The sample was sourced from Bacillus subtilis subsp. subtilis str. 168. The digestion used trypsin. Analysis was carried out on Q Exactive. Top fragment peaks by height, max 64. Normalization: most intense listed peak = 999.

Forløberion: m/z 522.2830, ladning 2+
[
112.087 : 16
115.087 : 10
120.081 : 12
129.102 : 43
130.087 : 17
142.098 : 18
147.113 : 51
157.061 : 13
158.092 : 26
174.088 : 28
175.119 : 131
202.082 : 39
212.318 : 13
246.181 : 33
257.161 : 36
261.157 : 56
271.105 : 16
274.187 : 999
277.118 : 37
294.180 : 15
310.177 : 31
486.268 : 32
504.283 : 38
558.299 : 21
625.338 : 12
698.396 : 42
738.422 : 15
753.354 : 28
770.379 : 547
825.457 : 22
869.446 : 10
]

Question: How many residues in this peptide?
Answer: Residue count: 9.

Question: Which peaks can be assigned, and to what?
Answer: 274.19 = y2, 770.38 = b7, 175.12 = y1, 202.08 = b2, 257.16 = y2-NH3, 486.27 = y4, 174.09 = a2, 753.35 = b7-NH3, 158.09 = y1-NH3, 825.46 = y7-NH3, 558.30 = b5, 271.11 = b3-H2O, 112.09 = immonium R-NH3, 738.42 = y6-NH3, 625.34 = y5-NH3, 869.45 = b8

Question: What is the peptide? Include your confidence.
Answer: NSSIRPDVR
Confidence: 99%
Alternatives: nothing close